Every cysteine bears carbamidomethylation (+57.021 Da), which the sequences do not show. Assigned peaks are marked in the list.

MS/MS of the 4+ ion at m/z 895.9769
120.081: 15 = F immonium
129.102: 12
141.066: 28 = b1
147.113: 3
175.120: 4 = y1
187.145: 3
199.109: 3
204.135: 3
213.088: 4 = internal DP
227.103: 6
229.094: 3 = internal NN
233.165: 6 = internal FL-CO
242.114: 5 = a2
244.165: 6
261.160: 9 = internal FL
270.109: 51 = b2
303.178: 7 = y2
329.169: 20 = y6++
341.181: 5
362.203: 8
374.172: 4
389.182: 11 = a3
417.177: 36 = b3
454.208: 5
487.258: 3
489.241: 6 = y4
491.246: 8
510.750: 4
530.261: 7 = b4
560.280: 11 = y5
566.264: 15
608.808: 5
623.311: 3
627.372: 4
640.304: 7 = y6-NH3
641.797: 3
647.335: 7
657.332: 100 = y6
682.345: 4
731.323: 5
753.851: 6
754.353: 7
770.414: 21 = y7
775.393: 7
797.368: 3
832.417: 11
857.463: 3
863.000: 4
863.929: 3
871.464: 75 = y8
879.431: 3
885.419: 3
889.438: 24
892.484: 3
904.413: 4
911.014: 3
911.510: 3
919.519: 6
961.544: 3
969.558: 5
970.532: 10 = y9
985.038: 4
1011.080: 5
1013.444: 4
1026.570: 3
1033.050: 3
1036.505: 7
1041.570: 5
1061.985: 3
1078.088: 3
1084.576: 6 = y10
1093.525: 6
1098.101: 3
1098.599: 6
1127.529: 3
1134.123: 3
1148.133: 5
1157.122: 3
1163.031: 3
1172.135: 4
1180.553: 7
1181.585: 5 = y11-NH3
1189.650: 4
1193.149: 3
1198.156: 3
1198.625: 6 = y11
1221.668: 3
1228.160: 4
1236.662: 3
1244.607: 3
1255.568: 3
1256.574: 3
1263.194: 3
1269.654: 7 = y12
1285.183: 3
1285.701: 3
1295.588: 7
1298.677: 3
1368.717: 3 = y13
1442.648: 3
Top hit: [Carbamyl]-PEFLEDPSVLTKDKLKSELVANNVTLPAGEQR
Confidence: confident, 99%
Also possible: -
Precursor mass error: +0.0 ppm; Bond coverage: 16 of 31; Residues the ladder does not order: E5-L19, G29-E30

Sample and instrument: The sample comes from Homo sapiens. Experimental condition: clinical group: histologically normal; time: adult; material: natural killer cells; extract: basic reversed-phase peptide fractionation; method: basic reversed-phase fractionation, LTQ Orbitrap Elite; fraction: 02. Protease used: trypsin. Method used for fragmentation: HCD.